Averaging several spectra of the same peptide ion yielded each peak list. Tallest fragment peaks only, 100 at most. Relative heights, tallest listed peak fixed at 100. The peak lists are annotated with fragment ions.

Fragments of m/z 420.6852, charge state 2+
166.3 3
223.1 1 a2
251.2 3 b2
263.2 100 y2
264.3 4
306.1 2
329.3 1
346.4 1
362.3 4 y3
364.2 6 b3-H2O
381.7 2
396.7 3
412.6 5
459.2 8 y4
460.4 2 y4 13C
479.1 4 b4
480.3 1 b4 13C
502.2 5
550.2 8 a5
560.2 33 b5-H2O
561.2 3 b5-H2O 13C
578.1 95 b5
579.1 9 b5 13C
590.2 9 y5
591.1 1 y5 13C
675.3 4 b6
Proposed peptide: YSMPVPM(ox)
P(correct): 0.99
Theoretical neutral mass: 839.3557 Da; Cleavages seen: 5 of 6; Protein's organism: Escherichia coli; Order taken from the database: Y1-S2

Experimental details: The sample was obtained from Escherichia coli. Fragmentation = CID. Low-resolution MS/MS; allow 0.5 m/z on fragment masses.